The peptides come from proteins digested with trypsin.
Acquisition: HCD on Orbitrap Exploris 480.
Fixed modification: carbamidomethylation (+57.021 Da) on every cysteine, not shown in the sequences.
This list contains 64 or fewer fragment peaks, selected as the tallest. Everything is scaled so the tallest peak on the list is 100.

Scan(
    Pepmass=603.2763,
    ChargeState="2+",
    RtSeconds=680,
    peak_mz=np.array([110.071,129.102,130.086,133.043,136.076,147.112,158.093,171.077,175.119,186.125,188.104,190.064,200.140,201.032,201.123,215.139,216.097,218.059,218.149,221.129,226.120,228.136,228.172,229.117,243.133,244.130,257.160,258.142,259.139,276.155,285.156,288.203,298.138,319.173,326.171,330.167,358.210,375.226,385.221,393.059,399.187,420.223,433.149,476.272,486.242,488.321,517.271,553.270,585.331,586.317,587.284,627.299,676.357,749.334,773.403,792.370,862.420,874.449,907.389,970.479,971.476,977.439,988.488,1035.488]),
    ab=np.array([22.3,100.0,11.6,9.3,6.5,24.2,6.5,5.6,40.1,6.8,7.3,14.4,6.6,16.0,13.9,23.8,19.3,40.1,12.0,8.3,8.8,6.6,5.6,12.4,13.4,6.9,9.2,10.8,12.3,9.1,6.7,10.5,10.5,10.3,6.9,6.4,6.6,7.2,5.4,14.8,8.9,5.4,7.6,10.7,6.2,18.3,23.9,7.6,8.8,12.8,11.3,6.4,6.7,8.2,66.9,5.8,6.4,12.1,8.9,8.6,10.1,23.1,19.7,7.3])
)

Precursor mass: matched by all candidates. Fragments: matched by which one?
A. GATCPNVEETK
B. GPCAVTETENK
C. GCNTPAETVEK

Candidate C.

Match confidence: confident
Identified fragments: [(129.102, "y1-18"), (773.403, "y7"), (218.059, "b2"), (147.112, "y1"), (988.488, "y9"), (190.064, "a2"), (874.449, "y8"), (130.086, "y1-17"), (258.142, "y2-18"), (476.272, "y4"), (298.138, "internal PAE"), (971.476, "y9-17"), (133.043, "immonium C(cam)"), (276.155, "y2"), (399.187, "internal TPAE"), (970.479, "y9-18"), (433.149, "b4"), (375.226, "y3"), (676.357, "y6"), (330.167, "y6-17(2+)"), (627.299, "internal PAETVE"), (486.242, "y9-17(2+)")]